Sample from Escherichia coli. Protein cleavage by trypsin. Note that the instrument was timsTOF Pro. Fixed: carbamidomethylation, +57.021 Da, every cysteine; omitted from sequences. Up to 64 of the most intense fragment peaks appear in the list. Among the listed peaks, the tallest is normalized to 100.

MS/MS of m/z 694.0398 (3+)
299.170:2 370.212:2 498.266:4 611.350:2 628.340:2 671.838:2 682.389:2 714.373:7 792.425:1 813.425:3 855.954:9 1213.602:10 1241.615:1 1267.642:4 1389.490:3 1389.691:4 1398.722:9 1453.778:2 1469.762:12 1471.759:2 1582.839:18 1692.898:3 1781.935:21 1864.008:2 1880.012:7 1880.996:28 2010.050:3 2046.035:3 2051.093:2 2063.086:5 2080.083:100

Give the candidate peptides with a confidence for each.
AQVAQIAGKPSSEVSMIHAR [99%]

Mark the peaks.
y6	714.373
y7	813.425
y11	1213.602
y13	1398.722
y14	1469.762
y15	1582.839
y16^2	855.954
y17	1781.935
y18	1880.996
b3	299.170
b4	370.212
b5	498.266
b6	611.350
b7	682.389
b13	1267.642
b15	1453.778
y16-18	1692.898
y18-17	1864.008

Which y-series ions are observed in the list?
y6, y7, y11, y13, y14, y15, y16, y17 and y18.